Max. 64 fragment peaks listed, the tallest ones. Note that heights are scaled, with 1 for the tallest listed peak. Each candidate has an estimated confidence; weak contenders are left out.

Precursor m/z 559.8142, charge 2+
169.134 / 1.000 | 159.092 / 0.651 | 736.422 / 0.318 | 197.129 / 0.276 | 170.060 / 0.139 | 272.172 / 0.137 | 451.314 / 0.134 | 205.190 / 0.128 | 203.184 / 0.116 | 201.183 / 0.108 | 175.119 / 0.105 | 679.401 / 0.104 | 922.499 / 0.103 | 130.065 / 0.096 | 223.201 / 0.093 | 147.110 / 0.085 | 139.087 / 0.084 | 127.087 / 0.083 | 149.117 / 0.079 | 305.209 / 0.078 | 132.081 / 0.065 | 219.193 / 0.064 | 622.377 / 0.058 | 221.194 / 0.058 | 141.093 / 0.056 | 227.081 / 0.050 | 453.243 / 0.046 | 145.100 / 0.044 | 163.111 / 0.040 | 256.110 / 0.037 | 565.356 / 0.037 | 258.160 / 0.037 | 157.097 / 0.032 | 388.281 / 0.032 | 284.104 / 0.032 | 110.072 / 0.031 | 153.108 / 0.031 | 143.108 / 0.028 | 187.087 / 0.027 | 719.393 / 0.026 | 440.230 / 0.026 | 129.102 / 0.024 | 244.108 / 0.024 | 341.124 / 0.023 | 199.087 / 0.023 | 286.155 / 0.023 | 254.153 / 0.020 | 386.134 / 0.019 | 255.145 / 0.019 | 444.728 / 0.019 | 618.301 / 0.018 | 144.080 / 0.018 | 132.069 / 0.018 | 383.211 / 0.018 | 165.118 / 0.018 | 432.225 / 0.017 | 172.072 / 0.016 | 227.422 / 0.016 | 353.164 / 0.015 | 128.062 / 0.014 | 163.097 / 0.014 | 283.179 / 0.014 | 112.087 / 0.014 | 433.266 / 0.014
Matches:
#1 PVWGGGNK[iTRAQ8plex] [almost certain]
Molecular formula: C44[13C]7H79N14[15N]O13
Theoretical neutral mass: 1117.6187 Da
Mass error: -4.3 ppm
Matched intensity: 57%
Bonds covered: 6 of 7
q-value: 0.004
Observed mass: 1117.614 Da
Order not shown by the fragments: P1-V2
Assigned peaks:
451.31  y(1) +K[iTRAQ8plex]
565.36  y(2) +N
622.38  y(3) +G
679.40  y(4) +G
736.42  y(5) +G
922.50  y(6) +W
197.13  b(2) +PV
383.21  b(3) +W
440.23  b(4) +G
719.39  y(5)-NH3
453.24  y(6)-NH3++
169.13  a(2)
172.07  int. GN
244.11  int. WG
258.16  int. VW-CO
286.16  int. VW
159.09  immonium W
305.21  whole tag

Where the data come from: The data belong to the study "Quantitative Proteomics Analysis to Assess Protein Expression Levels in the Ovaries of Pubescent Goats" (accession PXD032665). Species sampled: Capra hircus. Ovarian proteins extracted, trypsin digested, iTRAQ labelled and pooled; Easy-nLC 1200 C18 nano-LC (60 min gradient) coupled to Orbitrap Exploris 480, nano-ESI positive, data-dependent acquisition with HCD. Experimental condition: strain: Anhui white goat; material: ovary; itraq mix: prepubertal and pubertal ovaries. Protein digestion was performed with trypsin.